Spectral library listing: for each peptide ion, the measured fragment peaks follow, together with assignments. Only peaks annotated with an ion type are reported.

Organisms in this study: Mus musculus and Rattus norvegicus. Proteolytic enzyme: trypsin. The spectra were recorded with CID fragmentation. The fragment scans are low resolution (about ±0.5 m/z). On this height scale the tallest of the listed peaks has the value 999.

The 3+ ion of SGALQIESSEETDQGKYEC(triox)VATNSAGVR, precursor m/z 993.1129
• 489.30/115 (y5)
• 603.29/123 (y6)
• 699.30/53 (b7)
• 704.30/326 (y7)
• 705.30/150 (y7+i)
• 757.42/138 (y8-H2O)
• 775.34/999 (y8)
• 776.42/378 (y8+i)
• 874.56/72 (y9)
• 924.22/123 (y17^2)
• 1025.67/78 (y10)
• 1052.65/144 (b19^2)
• 1096.34/66 (y20^2)
• 1102.26/229 (b20^2)
• 1131.46/98 (b11)
• 1140.49/200 (y21^2)
• 1188.15/76 (b22^2)
• 1204.77/119 (y22^2)
• 1232.58/76 (b12)
• 1261.26/168 (y23^2)
• 1402.03/82 (b27^2)
• 1475.70/57 (b14)
• 1476.66/54 (b14+i)
How sure: probable, 90%

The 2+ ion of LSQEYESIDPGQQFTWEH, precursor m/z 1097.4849
• 572.16/54 (y4)
• 621.27/41 (b5)
• 719.32/57 (y5)
• 750.23/72 (b6)
• 819.30/47 (b7-H2O)
• 820.32/50 (b7-NH3)
• 830.28/43 (y6-NH3)
• 847.40/58 (y6)
• 932.39/91 (b8-H2O)
• 933.39/117 (b8-NH3)
• 950.45/104 (b8)
• 951.41/72 (b8+i)
• 1032.42/55 (y8)
• 1047.32/88 (b9-H2O)
• 1065.44/250 (b9)
• 1112.48/60 (y9-NH3)
• 1113.54/41 (y9-NH3+i)
• 1129.46/999 (y9)
• 1227.56/50 (y10-NH3)
• 1244.48/595 (y10)
• 1357.57/65 (y11)
• 1444.60/163 (y12)
How sure: secure, 99%